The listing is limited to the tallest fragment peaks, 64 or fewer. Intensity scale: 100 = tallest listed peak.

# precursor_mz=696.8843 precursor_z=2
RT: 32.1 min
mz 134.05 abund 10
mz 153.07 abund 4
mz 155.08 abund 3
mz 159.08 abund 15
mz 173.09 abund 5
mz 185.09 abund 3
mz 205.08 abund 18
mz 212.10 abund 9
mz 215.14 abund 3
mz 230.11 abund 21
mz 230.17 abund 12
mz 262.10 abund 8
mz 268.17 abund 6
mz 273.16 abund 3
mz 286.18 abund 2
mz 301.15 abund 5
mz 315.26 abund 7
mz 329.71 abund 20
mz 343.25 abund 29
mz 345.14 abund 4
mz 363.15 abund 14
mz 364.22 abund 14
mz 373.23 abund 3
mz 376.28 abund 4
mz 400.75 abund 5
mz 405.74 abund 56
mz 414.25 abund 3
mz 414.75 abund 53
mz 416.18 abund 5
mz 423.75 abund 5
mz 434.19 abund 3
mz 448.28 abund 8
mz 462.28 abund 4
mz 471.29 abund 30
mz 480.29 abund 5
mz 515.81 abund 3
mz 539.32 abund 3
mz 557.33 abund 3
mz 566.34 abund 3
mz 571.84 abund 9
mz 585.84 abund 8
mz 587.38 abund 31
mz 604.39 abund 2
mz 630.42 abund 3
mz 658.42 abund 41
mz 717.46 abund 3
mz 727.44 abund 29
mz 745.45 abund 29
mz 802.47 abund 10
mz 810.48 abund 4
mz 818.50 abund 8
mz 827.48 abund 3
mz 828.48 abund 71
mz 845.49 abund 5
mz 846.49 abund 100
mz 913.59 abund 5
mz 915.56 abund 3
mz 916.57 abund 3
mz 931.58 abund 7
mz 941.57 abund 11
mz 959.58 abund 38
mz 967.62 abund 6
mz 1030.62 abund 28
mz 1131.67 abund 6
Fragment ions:
* 134.05 = y1 +D
* 205.08 = y2 +A
* 262.10 = y3 +G
* 363.15 = y4 +T
* 434.19 = y5 +A
* 343.25 = b1 +(+229.16)-L
* 587.38 = b3 +PF
* 658.42 = b4 +A
* 745.45 = b5 +S
* 846.49 = b6 +T
* 959.58 = b7 +L
* 1030.62 = b8 +A
* 1131.67 = b9 +T
* 345.14 = y4-H2O
* 416.18 = y5-H2O
* 727.44 = b5-H2O
* 828.48 = b6-H2O
* 941.57 = b7-H2O
* 315.26 = a1
* 630.42 = a4
* 818.50 = a6
* 931.58 = a7
* 155.08 = internal AT-H2O
* 159.08 = internal AS
* 173.09 = internal AT
* 212.10 = internal ATG-H2O
* 215.14 = internal TL
* 230.11 = internal ATG
* 268.17 = internal TLA-H2O
* 286.18 = internal TLA
* 301.15 = internal ATGA
* 230.17 = tag ion
Suggested sequence: (+229.16)-LPFASTLATGAD
Probability: 0.99
Modifications: a TMT 6/10/11-plex tag on the N-terminus; Chemical formula: C60[13C]4H102N13[15N]O20; Mass error: +2.9 ppm; Share of listed intensity explained: 66%; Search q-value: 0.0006; Residues whose order the peaks leave open: P2-F3

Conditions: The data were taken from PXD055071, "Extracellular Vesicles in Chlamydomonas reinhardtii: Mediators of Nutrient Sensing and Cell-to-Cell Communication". Sample species: Chlamydomonas reinhardtii. Experimental condition: material: extracellular vesicles from culture medium. The peptides come from proteins digested with trypsin. How were the spectra acquired? On Orbitrap Fusion, using HCD.